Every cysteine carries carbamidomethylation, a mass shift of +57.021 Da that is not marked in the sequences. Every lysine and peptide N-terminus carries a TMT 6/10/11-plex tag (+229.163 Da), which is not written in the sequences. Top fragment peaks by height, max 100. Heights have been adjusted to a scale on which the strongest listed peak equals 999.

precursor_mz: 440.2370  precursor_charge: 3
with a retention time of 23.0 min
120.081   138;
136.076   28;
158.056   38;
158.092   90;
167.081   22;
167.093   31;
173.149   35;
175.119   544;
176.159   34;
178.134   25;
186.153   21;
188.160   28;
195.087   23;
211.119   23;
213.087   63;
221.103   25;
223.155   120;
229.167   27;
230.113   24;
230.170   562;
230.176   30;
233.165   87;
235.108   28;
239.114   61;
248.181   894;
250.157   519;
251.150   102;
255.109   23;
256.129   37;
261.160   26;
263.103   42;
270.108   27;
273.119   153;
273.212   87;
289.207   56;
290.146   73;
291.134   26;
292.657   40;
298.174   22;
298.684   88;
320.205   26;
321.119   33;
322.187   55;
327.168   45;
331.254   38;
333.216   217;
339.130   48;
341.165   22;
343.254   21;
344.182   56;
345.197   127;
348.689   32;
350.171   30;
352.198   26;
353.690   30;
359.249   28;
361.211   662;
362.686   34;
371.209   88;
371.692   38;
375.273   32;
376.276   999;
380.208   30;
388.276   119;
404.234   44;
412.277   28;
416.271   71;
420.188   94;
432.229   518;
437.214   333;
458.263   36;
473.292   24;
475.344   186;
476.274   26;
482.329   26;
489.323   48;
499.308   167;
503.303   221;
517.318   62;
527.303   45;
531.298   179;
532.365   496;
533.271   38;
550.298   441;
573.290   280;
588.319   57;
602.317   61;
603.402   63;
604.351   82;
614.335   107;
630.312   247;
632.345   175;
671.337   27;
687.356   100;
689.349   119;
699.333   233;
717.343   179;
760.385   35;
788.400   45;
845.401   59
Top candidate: DSVTHLFDR
Probability: 99%
Formula: C55[13C]4H92N15[15N]O18; Share of listed intensity explained: 34%; Bond coverage: 8 of 8; From protein: Vesicle amine transport 1-like (Vat1l, M0R3N4); Residues: 221-229; Species: Rattus norvegicus
Matched peaks: 120.081 Imm-F; 158.092 y1-NH3+; 175.119 y1+; 230.170 tag ion; 273.119 y2-NH3+; 290.146 y2+; 344.182 y5++; 345.197 b1+; 352.198 int(THL); 404.234 a2+; 420.188 y3-NH3+; 432.229 b2+; 437.214 y3+; 503.303 a3+; 531.298 b3+; 533.271 y4-NH3+; 550.298 y4+; 604.351 a4+; 614.335 b4-H2O+; 632.345 b4+; 687.356 y5+; 788.400 y6+

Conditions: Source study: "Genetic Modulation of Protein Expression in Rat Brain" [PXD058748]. Organism: Rattus norvegicus. Experimental condition: material: whole brain. Proteins were digested with trypsin. Instrument used: Orbitrap Fusion. Fragmentation used: HCD.